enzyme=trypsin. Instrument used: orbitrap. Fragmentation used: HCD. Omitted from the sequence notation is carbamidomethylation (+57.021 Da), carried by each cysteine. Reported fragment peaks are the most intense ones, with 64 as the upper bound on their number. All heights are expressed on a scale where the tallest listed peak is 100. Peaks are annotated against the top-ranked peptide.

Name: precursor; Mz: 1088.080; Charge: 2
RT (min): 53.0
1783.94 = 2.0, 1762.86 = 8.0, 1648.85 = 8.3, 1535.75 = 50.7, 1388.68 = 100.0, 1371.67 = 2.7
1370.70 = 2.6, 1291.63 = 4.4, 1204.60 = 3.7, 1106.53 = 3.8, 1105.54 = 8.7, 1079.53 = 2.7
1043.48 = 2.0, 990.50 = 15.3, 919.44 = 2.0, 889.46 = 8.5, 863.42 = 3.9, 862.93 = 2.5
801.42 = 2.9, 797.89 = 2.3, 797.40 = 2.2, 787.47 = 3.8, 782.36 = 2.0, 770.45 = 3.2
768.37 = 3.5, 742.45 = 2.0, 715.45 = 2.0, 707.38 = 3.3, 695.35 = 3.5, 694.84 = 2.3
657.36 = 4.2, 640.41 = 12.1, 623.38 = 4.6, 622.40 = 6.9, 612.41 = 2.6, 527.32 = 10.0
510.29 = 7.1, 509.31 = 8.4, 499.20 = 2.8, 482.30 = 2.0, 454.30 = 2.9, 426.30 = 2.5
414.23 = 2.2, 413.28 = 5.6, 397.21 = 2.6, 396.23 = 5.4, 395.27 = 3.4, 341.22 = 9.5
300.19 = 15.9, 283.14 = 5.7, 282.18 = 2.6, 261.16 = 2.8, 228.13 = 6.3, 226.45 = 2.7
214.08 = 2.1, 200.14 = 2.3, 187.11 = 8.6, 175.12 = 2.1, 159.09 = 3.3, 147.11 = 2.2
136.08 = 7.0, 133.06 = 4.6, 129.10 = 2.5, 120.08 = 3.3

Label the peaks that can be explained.
y1 +R = 175.12, y8 = 889.46, y9 +T = 990.50, y10 +D = 1105.54, y11 +V = 1204.60, y12 +S = 1291.63, y13 +P = 1388.68, y13²⁺ = 694.84, y14 +F = 1535.75, y14²⁺ = 768.37, y15 +I = 1648.85, y16 +N = 1762.86, b2 +SV = 187.11, b3 +L = 300.19, b4 +L = 413.28, b5 +N = 527.32, b6 +I = 640.41, b7 +F = 787.47, y13-NH3 = 1371.67, b3-H2O = 282.18, b4-H2O = 395.27, b5-H2O = 509.31, b5-NH3 = 510.29, b6-H2O = 622.40, b6-NH3 = 623.38, b7-NH3 = 770.45, a6 = 612.41, int. LN-CO = 200.14, int. LN = 228.13, int. LLN = 341.22, int. LLNI = 454.30, imm(F) = 120.08, y13²⁺ 13C = 695.35

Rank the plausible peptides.
1. SVLLNIFPSVDTPVCATSVR [secure]

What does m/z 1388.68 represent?
That peak, m/z 1388.68, is y13: the last 13 residues (PSVDTPVCATSVR), charge 1+.

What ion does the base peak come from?
The peak at m/z 1388.68 is the ion y13, which here means the last 13 residues (PSVDTPVCATSVR), charge 1+.